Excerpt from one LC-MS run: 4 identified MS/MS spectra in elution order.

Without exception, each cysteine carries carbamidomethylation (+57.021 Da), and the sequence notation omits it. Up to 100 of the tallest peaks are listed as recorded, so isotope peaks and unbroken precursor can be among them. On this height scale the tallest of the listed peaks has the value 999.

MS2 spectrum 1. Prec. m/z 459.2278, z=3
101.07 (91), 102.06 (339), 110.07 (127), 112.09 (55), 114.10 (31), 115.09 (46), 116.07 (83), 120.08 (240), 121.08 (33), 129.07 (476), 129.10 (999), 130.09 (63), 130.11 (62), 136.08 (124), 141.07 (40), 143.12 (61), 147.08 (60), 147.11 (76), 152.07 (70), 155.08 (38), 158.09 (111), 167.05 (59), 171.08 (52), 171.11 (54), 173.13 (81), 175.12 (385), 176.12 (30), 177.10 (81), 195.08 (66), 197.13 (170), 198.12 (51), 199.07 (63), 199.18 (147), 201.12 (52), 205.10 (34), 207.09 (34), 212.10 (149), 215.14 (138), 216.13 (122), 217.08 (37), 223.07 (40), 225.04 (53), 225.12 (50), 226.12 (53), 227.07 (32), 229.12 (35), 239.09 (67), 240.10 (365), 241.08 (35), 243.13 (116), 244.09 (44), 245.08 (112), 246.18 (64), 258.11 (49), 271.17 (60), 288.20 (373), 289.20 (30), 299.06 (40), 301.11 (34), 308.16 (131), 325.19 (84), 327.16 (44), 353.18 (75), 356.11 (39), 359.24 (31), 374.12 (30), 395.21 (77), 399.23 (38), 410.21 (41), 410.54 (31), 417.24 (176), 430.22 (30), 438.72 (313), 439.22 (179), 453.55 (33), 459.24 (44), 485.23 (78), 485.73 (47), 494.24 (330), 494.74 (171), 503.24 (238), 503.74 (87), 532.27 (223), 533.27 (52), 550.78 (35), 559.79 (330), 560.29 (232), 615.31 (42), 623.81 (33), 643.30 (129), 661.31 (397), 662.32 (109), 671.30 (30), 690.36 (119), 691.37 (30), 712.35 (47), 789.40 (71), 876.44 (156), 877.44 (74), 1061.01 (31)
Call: EQLESKEDELR, probability 99%
Modified residues: none
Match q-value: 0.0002
Fragment annotation: 101.07 -> imm(Q), 102.06 -> a1, 112.09 -> imm(R-NH3), 158.09 -> y1-NH3, 175.12 -> y1, 176.12 -> y1 isotope, 198.12 -> int(SK-H2O), 199.07 -> int(ES-H2O), 215.14 -> int(LE-CO), 216.13 -> int(SK), 217.08 -> int(ES), 225.12 -> int(LE-H2O), 227.07 -> int(ED-H2O), 240.10 -> b2-H2O, 241.08 -> b2-NH3, 243.13 -> int(LE), 245.08 -> int(ED), 258.11 -> b2, 271.17 -> y2-NH3, 288.20 -> y2, 289.20 -> y2 isotope, 353.18 -> b3-H2O, 356.11 -> int(EDE-H2O), 374.12 -> int(EDE), 395.21 -> y6^2+, 399.23 -> y3-H2O, 417.24 -> y3, 438.72 -> y7^2+, 439.22 -> y7^2+ isotope, 453.55 -> p-NH3^3+, 494.24 -> y8-H2O^2+, 494.74 -> y8-H2O^2+ isotope, 503.24 -> y8^2+, 503.74 -> y8^2+ isotope, 532.27 -> y4, 533.27 -> y4 isotope, 550.78 -> y9-H2O^2+, 559.79 -> y9^2+, 560.29 -> y9^2+ isotope, 615.31 -> y10-NH3^2+, 623.81 -> y10^2+, 643.30 -> y5-H2O, 661.31 -> y5, 662.32 -> y5 isotope, 789.40 -> y6, 876.44 -> y7, 877.44 -> y7 isotope

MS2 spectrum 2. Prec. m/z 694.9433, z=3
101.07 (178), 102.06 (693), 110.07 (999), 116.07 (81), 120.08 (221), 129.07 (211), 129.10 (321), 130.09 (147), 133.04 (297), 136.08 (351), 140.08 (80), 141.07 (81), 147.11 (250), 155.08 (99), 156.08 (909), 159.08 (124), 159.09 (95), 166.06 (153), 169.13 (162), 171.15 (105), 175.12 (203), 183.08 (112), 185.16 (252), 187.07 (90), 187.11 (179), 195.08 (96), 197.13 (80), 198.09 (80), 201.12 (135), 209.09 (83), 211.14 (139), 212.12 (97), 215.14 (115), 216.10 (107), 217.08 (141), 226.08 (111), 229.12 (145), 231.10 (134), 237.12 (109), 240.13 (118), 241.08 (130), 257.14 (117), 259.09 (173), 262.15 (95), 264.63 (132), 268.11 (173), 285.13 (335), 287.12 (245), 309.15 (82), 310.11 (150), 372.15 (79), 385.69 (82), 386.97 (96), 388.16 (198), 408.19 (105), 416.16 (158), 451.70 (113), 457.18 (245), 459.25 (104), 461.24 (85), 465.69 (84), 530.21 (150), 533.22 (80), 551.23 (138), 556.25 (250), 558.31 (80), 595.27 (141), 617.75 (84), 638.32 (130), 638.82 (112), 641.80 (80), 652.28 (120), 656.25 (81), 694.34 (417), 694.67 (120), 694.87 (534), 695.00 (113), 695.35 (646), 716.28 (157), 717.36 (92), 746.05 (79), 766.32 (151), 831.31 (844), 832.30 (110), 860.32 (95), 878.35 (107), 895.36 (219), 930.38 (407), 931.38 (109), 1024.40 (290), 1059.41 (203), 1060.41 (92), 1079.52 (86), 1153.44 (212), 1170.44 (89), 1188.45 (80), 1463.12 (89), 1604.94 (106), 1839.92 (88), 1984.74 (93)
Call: FHGDVCDVEEENTYTMH, probability 99%
Modified residues: only the fixed ones
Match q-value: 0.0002
Fragment annotation: 102.06 -> imm(E), 110.07 -> imm(H), 120.08 -> imm(F), 133.04 -> imm(C(cam)), 136.08 -> imm(Y), 156.08 -> y1, 198.09 -> int(NT-H2O), 201.12 -> int(VE-CO), 216.10 -> int(NT), 229.12 -> int(VE), 231.10 -> int(EE-CO), 241.08 -> int(EE-H2O), 257.14 -> a2, 259.09 -> int(EE), 285.13 -> b2, 287.12 -> y2, 310.11 -> int(HGD), 388.16 -> y3, 416.16 -> b7^2+, 457.18 -> b4, 465.69 -> b8^2+, 530.21 -> b9^2+, 533.22 -> y4-H2O, 551.23 -> y4, 556.25 -> b5, 617.75 -> y10-H2O^2+, 652.28 -> y5, 716.28 -> b6, 766.32 -> y6, 831.31 -> b7, 832.30 -> b7 isotope, 895.36 -> y7, 930.38 -> b8, 931.38 -> b8 isotope, 1024.40 -> y8, 1059.41 -> b9, 1060.41 -> b9 isotope, 1153.44 -> y9, 1170.44 -> b10-H2O, 1188.45 -> b10

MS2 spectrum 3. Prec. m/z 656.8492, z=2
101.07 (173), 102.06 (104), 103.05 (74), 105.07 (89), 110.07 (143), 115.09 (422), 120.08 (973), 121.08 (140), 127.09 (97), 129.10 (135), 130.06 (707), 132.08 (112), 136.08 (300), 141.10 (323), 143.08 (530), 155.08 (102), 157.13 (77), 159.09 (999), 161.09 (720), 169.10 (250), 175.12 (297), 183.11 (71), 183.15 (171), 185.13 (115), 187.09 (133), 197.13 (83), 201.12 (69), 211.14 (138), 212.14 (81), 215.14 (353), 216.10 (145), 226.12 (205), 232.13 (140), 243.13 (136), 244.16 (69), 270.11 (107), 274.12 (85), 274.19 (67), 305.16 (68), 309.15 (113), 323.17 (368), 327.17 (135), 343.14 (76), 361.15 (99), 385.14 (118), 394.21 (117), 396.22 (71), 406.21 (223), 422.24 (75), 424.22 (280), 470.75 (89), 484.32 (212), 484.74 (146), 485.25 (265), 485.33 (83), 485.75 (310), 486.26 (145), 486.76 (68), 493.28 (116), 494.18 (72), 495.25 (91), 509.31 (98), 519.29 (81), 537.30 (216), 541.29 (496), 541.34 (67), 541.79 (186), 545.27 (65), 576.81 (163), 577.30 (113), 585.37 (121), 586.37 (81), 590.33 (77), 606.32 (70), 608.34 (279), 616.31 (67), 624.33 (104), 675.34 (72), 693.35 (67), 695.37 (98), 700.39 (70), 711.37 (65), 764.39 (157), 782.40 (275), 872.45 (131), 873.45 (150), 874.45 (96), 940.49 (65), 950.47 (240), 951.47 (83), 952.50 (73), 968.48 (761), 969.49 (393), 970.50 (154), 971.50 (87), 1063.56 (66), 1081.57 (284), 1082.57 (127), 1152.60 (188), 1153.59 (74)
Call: APPQTLSSWLAAA, probability 99%
Modified residues: none
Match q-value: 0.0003
Fragment annotation: 101.07 -> imm(Q), 141.10 -> a2, 143.08 -> y2-H2O, 159.09 -> imm(W), 161.09 -> y2, 169.10 -> b2, 232.13 -> y3, 309.15 -> int(PQT-H2O), 323.17 -> int(PPQ), 327.17 -> int(PQT), 343.14 -> int(SSW-H2O), 361.15 -> int(SSW), 394.21 -> b4, 424.22 -> int(PPQT), 495.25 -> b5, 537.30 -> int(PPQTL), 590.33 -> b6-H2O, 608.34 -> b6, 624.33 -> int(PPQTLS), 695.37 -> b7, 764.39 -> b8-H2O, 782.40 -> b8, 940.49 -> a9, 950.47 -> b9-H2O, 951.47 -> b9-H2O isotope, 968.48 -> b9, 969.49 -> b9 isotope, 1063.56 -> b10-H2O, 1081.57 -> b10, 1082.57 -> b10 isotope, 1152.60 -> b11, 1153.59 -> b11 isotope

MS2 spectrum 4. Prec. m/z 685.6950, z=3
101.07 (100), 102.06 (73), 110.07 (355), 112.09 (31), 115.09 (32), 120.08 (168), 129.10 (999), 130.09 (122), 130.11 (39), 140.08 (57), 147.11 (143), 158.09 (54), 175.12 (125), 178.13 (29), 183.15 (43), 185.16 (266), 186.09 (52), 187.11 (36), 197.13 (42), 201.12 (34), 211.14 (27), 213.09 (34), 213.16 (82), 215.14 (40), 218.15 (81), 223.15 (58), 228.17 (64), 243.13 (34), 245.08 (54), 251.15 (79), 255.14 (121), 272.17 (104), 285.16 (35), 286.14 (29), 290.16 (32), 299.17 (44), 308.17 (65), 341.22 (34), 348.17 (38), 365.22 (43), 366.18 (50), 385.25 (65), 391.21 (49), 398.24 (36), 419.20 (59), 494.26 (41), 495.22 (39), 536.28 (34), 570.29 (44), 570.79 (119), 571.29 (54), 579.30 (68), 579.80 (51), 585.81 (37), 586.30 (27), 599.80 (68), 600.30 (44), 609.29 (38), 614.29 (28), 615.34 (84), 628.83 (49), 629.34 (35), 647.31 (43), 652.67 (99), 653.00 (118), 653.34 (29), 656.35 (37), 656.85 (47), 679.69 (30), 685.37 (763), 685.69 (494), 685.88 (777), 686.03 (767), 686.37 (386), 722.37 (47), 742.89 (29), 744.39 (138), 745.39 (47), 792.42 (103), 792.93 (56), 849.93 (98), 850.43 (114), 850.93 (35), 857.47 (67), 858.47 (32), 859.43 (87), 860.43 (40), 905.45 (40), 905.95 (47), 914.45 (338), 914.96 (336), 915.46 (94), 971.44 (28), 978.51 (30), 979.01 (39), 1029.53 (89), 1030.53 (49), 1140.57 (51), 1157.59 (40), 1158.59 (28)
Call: VKEDVDRDQLIETEIPR, probability 99%
Modified residues: none
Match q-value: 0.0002
Fragment annotation: 101.07 -> imm(Q), 102.06 -> imm(E), 112.09 -> imm(R-NH3), 158.09 -> y1-NH3, 175.12 -> y1, 211.14 -> b2-NH3, 228.17 -> b2, 255.14 -> y2-NH3, 272.17 -> y2, 299.17 -> y5-H2O^2+, 385.25 -> y3, 599.80 -> b10^2+, 600.30 -> b10^2+ isotope, 615.34 -> y5, 652.67 -> y16^3+, 653.00 -> y16^3+ isotope, 653.34 -> y16^3+ 2nd isotope, 656.35 -> b11^2+, 656.85 -> b11^2+ isotope, 679.69 -> p-H2O^3+, 685.69 -> p^3+, 686.03 -> p^3+ isotope, 742.89 -> y12^2+, 744.39 -> y6, 745.39 -> y6 isotope, 792.42 -> y13^2+, 849.93 -> y14^2+, 850.43 -> y14^2+ isotope, 850.93 -> y14^2+ 2nd isotope, 857.47 -> y7, 858.47 -> y7 isotope, 905.45 -> y15-H2O^2+, 905.95 -> y15-H2O^2+ isotope, 914.45 -> y15^2+, 914.96 -> y15^2+ isotope, 915.46 -> y15^2+ 2nd isotope, 978.51 -> y16^2+, 979.01 -> y16^2+ isotope
Looks chimeric with: IVQGLHLDEFAK (2+), giving 147.11 -> y1, 213.16 -> b2, 218.15 -> y2, 341.22 -> b3, 365.22 -> y3, 398.24 -> b4, 494.26 -> y4, 609.29 -> y5, 722.37 -> y6, 859.43 -> y7, 1029.53 -> y9, 1157.59 -> y10

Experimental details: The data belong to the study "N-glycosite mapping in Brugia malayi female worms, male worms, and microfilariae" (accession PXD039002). Species sampled: Brugia malayi. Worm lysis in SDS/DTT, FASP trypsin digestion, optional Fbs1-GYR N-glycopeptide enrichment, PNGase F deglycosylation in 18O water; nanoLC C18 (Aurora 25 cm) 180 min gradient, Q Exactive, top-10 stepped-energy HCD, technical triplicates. The peptides result from digestion with trypsin. Source instrument: Q Exactive.